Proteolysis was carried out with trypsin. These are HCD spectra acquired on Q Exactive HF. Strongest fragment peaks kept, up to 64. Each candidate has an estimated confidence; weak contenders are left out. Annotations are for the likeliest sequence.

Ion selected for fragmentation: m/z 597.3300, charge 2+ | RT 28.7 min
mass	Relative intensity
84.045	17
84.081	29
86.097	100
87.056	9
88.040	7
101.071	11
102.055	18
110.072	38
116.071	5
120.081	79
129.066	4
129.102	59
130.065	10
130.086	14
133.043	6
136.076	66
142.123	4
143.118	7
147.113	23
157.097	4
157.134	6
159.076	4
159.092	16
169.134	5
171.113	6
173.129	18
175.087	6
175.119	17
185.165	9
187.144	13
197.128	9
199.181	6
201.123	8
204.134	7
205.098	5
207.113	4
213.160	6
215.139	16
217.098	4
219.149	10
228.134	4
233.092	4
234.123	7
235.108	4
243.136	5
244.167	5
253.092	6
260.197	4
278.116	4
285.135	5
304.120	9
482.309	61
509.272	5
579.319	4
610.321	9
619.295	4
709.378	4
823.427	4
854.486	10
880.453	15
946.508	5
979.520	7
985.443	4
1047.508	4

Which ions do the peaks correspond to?
84.045 → Q-NH3 immonium
84.081 → K-NH3 immonium
86.097 → L/I immonium
87.056 → N immonium
101.071 → Q immonium
120.081 → F immonium
129.102 → y1-H2O
130.086 → y1-NH3
147.113 → y1
187.144 → a2
197.128 → b2-H2O
215.139 → b2
509.272 → y4
610.321 → y5
823.427 → y7
880.453 → y8
979.520 → y9

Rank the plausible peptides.
1. LTVGNVTFQSK 0.99

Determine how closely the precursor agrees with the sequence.
Calc. m/z 597.3299, error +0.2 ppm.